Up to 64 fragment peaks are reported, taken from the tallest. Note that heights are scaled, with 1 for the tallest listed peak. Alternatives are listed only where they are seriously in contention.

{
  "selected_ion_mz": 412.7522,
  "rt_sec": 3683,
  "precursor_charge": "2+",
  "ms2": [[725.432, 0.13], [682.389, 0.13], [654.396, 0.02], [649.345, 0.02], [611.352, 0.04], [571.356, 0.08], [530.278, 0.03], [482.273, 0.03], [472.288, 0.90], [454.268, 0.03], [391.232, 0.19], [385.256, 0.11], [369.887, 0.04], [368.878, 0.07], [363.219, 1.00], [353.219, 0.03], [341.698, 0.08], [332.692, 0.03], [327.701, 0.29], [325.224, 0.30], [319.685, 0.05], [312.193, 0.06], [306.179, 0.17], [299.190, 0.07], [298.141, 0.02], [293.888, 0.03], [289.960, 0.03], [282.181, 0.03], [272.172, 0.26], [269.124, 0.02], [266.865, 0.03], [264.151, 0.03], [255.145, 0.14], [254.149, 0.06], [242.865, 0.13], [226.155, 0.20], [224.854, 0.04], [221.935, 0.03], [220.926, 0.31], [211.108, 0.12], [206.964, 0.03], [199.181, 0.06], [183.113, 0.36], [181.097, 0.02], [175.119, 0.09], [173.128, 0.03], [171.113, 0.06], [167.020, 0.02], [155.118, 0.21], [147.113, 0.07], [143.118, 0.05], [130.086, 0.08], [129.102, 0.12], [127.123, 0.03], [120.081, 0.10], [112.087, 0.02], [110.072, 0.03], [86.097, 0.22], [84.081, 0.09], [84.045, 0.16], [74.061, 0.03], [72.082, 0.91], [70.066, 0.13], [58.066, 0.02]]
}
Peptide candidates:
  LATPGLPR, high, 85%
  anything else, very low, 15%
Modified residues: none
Mass error: -2.1 ppm
Explained intensity: 12%
Backbone bonds with an ion: 3 of 7
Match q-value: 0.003
Residues the ladder does not order: L1-G5
Peaks accounted for:
- y2, 272.17
- immonium L/I, 86.10
- y2-17, 255.15
- immonium P, 70.07
- y3, 385.26
- y1, 175.12
- immonium T, 74.06
- immonium R-17, 112.09

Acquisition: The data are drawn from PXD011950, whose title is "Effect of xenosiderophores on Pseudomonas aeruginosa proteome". Organism of origin: Pseudomonas aeruginosa PAO1. The enzyme used for digestion was trypsin. For these measurements the instrument was Q Exactive.